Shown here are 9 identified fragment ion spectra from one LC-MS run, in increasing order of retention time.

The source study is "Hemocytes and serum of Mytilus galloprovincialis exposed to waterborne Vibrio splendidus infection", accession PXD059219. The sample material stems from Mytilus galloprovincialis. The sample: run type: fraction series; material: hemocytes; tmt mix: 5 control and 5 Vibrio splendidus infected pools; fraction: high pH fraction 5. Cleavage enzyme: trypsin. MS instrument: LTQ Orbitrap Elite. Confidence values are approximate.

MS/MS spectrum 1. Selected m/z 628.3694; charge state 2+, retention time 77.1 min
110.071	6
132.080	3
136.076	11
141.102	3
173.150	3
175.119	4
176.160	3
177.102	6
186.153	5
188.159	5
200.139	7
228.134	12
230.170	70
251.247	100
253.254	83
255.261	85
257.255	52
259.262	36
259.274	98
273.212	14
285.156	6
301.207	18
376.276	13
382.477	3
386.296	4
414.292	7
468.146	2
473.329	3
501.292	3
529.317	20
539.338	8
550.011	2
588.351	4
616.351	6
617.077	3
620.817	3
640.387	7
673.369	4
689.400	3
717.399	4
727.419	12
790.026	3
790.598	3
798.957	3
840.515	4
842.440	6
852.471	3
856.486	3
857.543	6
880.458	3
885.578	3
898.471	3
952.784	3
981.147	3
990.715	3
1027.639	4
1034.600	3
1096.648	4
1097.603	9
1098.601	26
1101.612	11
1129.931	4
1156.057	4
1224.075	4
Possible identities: {"(+229.16)-AIDSTYK(+229.16)": "99%"}
Molecular formula: C51[13C]8H96N10[15N]2O17; Intensity explained: 25%; Species: Mytilus galloprovincialis; Precursor neutral mass: 1254.724 Da; Residues whose order the peaks leave open: none
Annotation: 376.28: y(1)+ +K(+229.16); 539.34: y(2)+ +Y; 640.39: y(3)+ +T; 727.42: y(4)+ +S; 842.44: y(5)+ +D; 301.21: b(1)+ +(+229.16)-A; 414.29: b(2)+ +I; 529.32: b(3)+ +D; 616.35: b(4)+ +S; 717.40: b(5)+ +T; 880.46: b(6)+ +Y; 273.21: a(1)+; 386.30: a(2)+; 689.40: a(5)+; 852.47: a(6)+; 136.08: immonium Y; 230.17: cleaved tag

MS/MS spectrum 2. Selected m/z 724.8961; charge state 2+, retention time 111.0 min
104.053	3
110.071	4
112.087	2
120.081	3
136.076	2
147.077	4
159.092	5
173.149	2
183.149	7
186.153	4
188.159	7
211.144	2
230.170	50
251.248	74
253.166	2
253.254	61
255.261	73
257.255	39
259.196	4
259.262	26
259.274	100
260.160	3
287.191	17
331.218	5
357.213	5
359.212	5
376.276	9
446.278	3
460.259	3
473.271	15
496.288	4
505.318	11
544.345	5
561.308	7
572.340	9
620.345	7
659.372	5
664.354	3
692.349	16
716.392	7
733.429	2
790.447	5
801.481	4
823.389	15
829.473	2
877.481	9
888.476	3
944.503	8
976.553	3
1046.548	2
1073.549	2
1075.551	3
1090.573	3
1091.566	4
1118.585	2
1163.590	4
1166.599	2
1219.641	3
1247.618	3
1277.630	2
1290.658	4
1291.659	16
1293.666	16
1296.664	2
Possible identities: {"(+229.16)-ETTMMIRPLQ": "90%"}
Molecular formula: C59[13C]4H110N15[15N]O18S2; Intensity explained: 19%; Precursor neutral mass: 1447.778 Da; Residues whose order the peaks leave open: I6-R7
Annotation: 147.08: y(1)+ +Q; 260.16: y(2)+ +L; 357.21: y(3)+ +P; 888.48: y(7)+; 1090.57: y(9)+ +TT; 359.21: b(1)+ +(+229.16)-E; 460.26: b(2)+ +T; 561.31: b(3)+ +T; 692.35: b(4)+ +M; 823.39: b(5)+ +M; 496.29: y(4)-NH3+; 1073.55: y(9)-NH3+; 1075.55: b(7)-NH3+; 331.22: a(1)+; 664.35: a(4)+; 104.05: immonium M; 112.09: immonium R-NH3; 230.17: cleaved tag
Another precursor seems to contribute: (+229.16)-GWVSGIDEK(+229.16) [z=2] - 376.28: y(1)+; 473.27: b(2)+; 505.32: y(2)+; 572.34: b(3)+; 620.35: y(3)+; 659.37: b(4)+; 716.39: b(5)+; 733.43: y(4)+; 790.45: y(5)+; 829.47: b(6)+; 877.48: y(6)+; 944.50: b(7)+; 976.55: y(7)+

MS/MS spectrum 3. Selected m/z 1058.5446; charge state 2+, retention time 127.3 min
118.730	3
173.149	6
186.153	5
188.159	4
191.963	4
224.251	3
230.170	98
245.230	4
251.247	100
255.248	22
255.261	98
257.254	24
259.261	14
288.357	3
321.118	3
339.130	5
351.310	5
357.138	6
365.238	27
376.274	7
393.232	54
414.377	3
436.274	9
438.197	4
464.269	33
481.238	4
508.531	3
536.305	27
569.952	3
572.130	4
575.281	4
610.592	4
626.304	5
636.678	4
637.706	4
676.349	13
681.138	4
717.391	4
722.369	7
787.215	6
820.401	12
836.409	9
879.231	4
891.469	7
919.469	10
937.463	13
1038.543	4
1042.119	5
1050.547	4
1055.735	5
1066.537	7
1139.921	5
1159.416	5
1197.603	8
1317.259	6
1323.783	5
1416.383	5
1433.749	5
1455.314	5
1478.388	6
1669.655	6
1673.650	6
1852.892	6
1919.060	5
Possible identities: {"(+229.16)-YAPDGSVFITGGADC(+57.02)K(+229.16)": "99%"}
Molecular formula: C88[13C]8H148N20[15N]2O29S; Intensity explained: 45%; Species: Mytilus galloprovincialis; Precursor neutral mass: 2115.075 Da; Residues whose order the peaks leave open: P3-D4, G5-S6, A13-D14
Annotation: 376.27: y(1)+ +K(+229.16); 536.31: y(2)+ +C(+57.02); 722.37: y(4)+ +AD; 836.41: y(6)+ +GG; 937.46: y(7)+ +T; 1050.55: y(8)+ +I; 1197.60: y(9)+ +F; 393.23: b(1)+ +(+229.16)-Y; 464.27: b(2)+ +A; 676.35: b(4)+ +PD; 820.40: b(6)+ +GS; 919.47: b(7)+ +V; 1066.54: b(8)+ +F; 365.24: a(1)+; 436.27: a(2)+; 891.47: a(7)+; 1038.54: a(8)+; 357.14: PDGS internal; 230.17: cleaved tag

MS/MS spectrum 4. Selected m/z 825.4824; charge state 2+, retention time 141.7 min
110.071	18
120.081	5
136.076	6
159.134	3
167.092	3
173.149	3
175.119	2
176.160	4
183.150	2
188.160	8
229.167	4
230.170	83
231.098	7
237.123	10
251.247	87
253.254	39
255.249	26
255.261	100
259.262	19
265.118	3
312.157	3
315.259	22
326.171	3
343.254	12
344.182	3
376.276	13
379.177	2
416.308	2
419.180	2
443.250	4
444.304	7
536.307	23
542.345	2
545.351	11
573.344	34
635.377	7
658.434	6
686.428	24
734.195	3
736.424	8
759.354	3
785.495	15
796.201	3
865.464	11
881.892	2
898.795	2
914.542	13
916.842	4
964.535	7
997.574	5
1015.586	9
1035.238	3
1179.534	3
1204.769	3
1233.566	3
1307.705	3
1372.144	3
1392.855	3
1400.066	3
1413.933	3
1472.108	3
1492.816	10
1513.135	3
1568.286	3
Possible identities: {"(+229.16)-ITELVETVC(+57.02)K(+229.16)": "99%"}
Molecular formula: C67[13C]8H130N14[15N]2O22S; Intensity explained: 44%; Species: Mytilus galloprovincialis; Precursor neutral mass: 1648.950 Da; Residues whose order the peaks leave open: none
Annotation: 376.28: y(1)+ +K(+229.16); 536.31: y(2)+ +C(+57.02); 635.38: y(3)+ +V; 736.42: y(4)+ +T; 865.46: y(5)+ +E; 964.54: y(6)+ +V; 1307.71: y(9)+ +TEL; 343.25: b(1)+ +(+229.16)-I; 444.30: b(2)+ +T; 573.34: b(3)+ +E; 686.43: b(4)+ +L; 785.50: b(5)+ +V; 914.54: b(6)+ +E; 1015.59: b(7)+ +T; 997.57: b(7)-H2O+; 315.26: a(1)+; 416.31: a(2)+; 545.35: a(3)+; 658.43: a(4)+; 326.17: TEL-H2O internal; 344.18: TEL internal; 443.25: TELV internal; 230.17: cleaved tag

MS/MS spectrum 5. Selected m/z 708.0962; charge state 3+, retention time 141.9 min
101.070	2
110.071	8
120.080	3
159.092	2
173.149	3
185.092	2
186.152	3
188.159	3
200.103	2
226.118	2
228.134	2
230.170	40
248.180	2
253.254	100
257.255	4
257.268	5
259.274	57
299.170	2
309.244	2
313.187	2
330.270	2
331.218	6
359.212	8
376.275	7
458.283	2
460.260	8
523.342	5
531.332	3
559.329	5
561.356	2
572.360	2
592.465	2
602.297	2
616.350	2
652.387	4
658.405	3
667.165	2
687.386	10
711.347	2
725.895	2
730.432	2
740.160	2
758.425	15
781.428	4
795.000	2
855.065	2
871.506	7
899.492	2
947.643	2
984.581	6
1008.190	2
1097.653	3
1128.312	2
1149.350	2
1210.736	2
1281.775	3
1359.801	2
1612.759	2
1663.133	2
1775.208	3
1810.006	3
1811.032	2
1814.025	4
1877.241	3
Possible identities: {"(+229.16)-ETVQAIIK(+229.16)EEFK(+229.16)": "99%"}
Molecular formula: C89[13C]12H167N18[15N]3O27; Intensity explained: 33%; Species: Mytilus galloprovincialis; Precursor neutral mass: 2121.267 Da; Residues whose order the peaks leave open: I7-K8
Annotation: 376.28: y(1)+ +K(+229.16); 523.34: y(2)+ +F; 652.39: y(3)+ +E; 781.43: y(4)+ +E; 359.21: b(1)+ +(+229.16)-E; 460.26: b(2)+ +T; 559.33: b(3)+ +V; 687.39: b(4)+ +Q; 758.43: b(5)+ +A; 871.51: b(6)+ +I; 331.22: a(1)+; 531.33: a(3)+; 730.43: a(5)+; 299.17: VQA internal; 313.19: QAI internal; 616.35: K(+229.16)EE internal; 101.07: immonium Q; 120.08: immonium F; 230.17: cleaved tag

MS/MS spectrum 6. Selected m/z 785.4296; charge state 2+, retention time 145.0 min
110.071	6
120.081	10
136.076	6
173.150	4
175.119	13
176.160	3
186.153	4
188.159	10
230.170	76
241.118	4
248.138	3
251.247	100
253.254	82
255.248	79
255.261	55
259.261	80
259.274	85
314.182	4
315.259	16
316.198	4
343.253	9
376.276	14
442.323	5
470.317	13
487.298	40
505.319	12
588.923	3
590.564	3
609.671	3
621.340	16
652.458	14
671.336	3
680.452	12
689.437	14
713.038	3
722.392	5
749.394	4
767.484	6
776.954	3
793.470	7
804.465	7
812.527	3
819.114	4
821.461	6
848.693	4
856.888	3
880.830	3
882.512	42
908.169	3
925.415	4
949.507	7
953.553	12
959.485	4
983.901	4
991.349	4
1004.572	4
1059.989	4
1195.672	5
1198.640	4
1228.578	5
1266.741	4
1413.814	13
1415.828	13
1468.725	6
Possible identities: {"(+229.16)-IYDTVFDGVGVR": "90%"}
Molecular formula: C69[13C]4H113N16[15N]O21; Intensity explained: 22%; Species: Mytilus galloprovincialis; Precursor neutral mass: 1568.845 Da; Residues whose order the peaks leave open: Y2-D3, F6-D7, G8-V11
Annotation: 175.12: y(1)+ +R; 487.30: y(5)+; 749.39: y(7)+ +FD; 949.51: y(9)+ +TV; 343.25: b(1)+ +(+229.16)-I; 621.34: b(3)+ +YD; 722.39: b(4)+ +T; 821.46: b(5)+ +V; 314.18: y(3)-NH3+; 315.26: a(1)+; 793.47: a(5)+; 120.08: immonium F; 136.08: immonium Y; 230.17: cleaved tag

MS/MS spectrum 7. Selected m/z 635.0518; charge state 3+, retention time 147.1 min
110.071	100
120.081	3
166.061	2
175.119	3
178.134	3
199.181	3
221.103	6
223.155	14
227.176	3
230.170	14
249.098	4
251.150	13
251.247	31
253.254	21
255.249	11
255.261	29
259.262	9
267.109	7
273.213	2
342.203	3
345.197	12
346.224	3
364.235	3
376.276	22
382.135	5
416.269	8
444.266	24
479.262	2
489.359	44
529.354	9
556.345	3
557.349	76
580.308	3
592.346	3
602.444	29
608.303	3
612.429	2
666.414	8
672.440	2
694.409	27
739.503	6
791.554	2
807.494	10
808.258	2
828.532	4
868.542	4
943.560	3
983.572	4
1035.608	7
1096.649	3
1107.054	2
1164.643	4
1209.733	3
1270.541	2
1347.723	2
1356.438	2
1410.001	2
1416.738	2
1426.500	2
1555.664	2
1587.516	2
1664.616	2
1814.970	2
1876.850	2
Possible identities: {"(+229.16)-DVLHLLDEHLLK(+229.16)": "99%"}
Molecular formula: C82[13C]8H149N19[15N]2O23; Intensity explained: 73%; Species: Mytilus galloprovincialis; Precursor neutral mass: 1902.134 Da; Residues whose order the peaks leave open: none
Annotation: 376.28: y(1)+ +K(+229.16); 489.36: y(2)+ +L; 602.44: y(3)+ +L; 739.50: y(4)+ +H; 868.54: y(5)+ +E; 983.57: y(6)+ +D; 1096.65: y(7)+ +L; 1209.73: y(8)+ +L; 345.20: b(1)+ +(+229.16)-D; 444.27: b(2)+ +V; 557.35: b(3)+ +L; 694.41: b(4)+ +H; 807.49: b(5)+ +L; 1035.61: b(7)+ +LD; 1164.64: b(8)+ +E; 416.27: a(2)+; 529.35: a(3)+; 666.41: a(4)+; 199.18: LL-CO internal; 223.16: LH-CO internal; 227.18: LL internal; 249.10: EH-H2O internal; 251.15: LH internal; 267.11: EH internal; 342.20: LLD internal; 364.24: LHL internal; 382.14: DEH internal; 479.26: HLLD internal; 110.07: immonium H; 230.17: cleaved tag

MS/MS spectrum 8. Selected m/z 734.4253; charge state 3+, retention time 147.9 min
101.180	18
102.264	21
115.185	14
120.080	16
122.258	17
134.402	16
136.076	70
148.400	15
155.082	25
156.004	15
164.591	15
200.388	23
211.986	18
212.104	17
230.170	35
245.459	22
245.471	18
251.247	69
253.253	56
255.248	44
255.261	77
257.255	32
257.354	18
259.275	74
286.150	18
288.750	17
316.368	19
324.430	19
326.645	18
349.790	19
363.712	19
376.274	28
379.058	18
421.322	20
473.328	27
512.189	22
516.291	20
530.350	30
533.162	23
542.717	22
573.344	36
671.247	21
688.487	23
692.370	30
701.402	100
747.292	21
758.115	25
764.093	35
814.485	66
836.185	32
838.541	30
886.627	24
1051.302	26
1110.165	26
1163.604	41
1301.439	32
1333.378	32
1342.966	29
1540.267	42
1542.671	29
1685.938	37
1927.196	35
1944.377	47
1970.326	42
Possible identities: {"(+229.16)-ELTQIYADQPGLLGPK(+229.16)": "90%"}
Molecular formula: C95[13C]8H167N21[15N]2O29; Intensity explained: 22%; Precursor neutral mass: 2200.254 Da; Residues whose order the peaks leave open: E1-T3, Y6-D8, Q9-L13
Annotation: 376.27: y(1)+ +K(+229.16); 473.33: y(2)+ +P; 530.35: y(3)+ +G; 573.34: b(3)+ +(+229.16)-ELT; 701.40: b(4)+ +Q; 814.49: b(5)+ +I; 1163.60: b(8)+ +YAD; 136.08: immonium Y; 230.17: cleaved tag

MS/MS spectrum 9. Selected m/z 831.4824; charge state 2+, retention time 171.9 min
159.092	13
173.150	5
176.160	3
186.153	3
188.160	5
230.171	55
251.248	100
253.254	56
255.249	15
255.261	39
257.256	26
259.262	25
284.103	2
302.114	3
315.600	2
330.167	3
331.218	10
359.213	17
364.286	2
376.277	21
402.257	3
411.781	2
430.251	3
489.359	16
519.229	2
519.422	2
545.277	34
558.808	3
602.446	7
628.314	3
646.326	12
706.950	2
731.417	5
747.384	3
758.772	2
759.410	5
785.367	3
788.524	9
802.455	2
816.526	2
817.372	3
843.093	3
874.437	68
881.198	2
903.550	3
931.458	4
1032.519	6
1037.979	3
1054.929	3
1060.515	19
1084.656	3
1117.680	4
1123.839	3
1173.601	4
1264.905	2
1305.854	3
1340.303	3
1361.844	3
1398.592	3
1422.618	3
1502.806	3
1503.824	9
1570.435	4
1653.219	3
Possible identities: {"(+229.16)-EADTLDWLLK(+229.16)": "99%"}
Molecular formula: C71[13C]8H126N14[15N]2O22; Intensity explained: 47%; Species: Mytilus galloprovincialis; Precursor neutral mass: 1660.950 Da; Residues whose order the peaks leave open: none
Annotation: 376.28: y(1)+ +K(+229.16); 489.36: y(2)+ +L; 602.45: y(3)+ +L; 788.52: y(4)+ +W; 903.55: y(5)+ +D; 1117.68: y(7)+ +TL; 359.21: b(1)+ +(+229.16)-E; 430.25: b(2)+ +A; 545.28: b(3)+ +D; 646.33: b(4)+ +T; 759.41: b(5)+ +L; 874.44: b(6)+ +D; 1060.52: b(7)+ +W; 1173.60: b(8)+ +L; 628.31: b(4)-H2O+; 331.22: a(1)+; 402.26: a(2)+; 731.42: a(5)+; 1032.52: a(7)+; 330.17: DTL internal; 159.09: immonium W; 230.17: cleaved tag